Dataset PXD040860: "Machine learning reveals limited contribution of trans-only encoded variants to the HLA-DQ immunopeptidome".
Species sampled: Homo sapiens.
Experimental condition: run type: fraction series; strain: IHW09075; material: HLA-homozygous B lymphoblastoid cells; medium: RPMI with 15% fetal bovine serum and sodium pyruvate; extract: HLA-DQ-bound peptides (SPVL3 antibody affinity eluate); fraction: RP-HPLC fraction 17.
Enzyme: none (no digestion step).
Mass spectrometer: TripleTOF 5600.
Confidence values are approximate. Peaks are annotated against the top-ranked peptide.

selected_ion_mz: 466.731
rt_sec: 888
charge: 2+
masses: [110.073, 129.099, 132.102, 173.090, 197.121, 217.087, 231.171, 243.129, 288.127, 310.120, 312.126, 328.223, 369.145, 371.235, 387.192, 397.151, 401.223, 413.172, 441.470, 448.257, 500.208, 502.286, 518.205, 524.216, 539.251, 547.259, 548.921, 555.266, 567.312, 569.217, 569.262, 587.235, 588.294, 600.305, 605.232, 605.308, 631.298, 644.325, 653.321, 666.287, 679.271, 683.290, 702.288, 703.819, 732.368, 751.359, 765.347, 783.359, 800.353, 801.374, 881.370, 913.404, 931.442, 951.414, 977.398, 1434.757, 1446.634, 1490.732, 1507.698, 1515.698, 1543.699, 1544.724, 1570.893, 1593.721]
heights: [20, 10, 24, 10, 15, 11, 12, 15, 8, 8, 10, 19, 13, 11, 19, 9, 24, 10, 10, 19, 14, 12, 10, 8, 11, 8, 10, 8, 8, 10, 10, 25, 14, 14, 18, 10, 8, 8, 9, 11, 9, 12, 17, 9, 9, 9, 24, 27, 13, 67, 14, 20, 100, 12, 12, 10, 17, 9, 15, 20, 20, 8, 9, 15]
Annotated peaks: 132.102: y1, 231.171: y2, 328.223: y3, 502.286: y5, 732.368: y7, 518.205: b5, 605.232: b6, 702.288: b7, 801.374: b8, 312.126: b3-H2O, 413.172: b4-H2O, 500.208: b5-H2O, 587.235: b6-H2O, 783.359: b8-H2O, 173.090: a2
Candidate: AEETSSPVI
Certainty: high, 95%
Lower-ranked matches: nothing close
Elemental formula: C39H65N9O17
Intensity explained: 29%
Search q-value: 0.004
Precursor neutral mass: 931.447 Da